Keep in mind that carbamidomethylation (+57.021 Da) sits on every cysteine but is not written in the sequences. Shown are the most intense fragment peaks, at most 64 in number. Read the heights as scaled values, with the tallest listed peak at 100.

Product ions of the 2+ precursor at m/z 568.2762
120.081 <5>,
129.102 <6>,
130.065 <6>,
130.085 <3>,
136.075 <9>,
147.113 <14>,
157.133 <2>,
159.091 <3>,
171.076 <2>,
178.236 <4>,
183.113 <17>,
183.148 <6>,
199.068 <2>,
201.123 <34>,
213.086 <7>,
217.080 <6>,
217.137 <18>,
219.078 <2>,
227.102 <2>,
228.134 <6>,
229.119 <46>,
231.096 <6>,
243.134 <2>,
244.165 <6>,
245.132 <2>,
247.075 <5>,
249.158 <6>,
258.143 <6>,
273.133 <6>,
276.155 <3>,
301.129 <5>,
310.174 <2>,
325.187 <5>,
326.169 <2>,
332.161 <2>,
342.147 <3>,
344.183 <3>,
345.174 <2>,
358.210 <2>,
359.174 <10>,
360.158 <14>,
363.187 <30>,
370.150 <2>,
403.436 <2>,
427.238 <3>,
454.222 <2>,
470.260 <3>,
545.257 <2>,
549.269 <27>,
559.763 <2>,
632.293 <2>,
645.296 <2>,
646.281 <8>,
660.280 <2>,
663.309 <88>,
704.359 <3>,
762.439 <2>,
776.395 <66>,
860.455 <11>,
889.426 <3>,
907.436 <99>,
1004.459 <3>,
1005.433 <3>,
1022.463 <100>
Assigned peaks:
y1-18 129.102
y1-17 130.085
y1 147.113
immonium W 159.091
a2 201.123
int SE 217.080
int MI-28 217.137
int DM-28 219.078
int IN 228.134
b2 229.119
int MI 245.132
int DM 247.075
y2-18 258.143
int NW-28 273.133
y2 276.155
int NW 301.129
y5^2+ 332.161
b3-18 342.147
y3-18 345.174
int MIN 359.174
b3 360.158
y3 363.187
y7^2+ 454.222
int MINW 545.257
y4 549.269
precursor-17^2+ 559.763
y5-18 645.296
y5-17 646.281
y5 663.309
y6 776.395
y7-18 889.426
y7 907.436
y8-18 1004.459
y8-17 1005.433
y8 1022.463
Rank 1: LDMINWSEK [high]
Modifications: none
Molecular formula: C50H78N12O16S
Calculated mass: 1134.5379 Da
Matched intensity: 83%
Bonds covered: 8 of 8
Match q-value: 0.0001
Neutral mass: 1134.538 Da
Stretches of unproven order: none

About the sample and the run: The study covers Spodoptera frugiperda and Trichoplusia ni. Proteins were digested with trypsin. These are deconvoluted peaks, so an ion of higher charge, the precursor included, can appear at its 1+ m/z.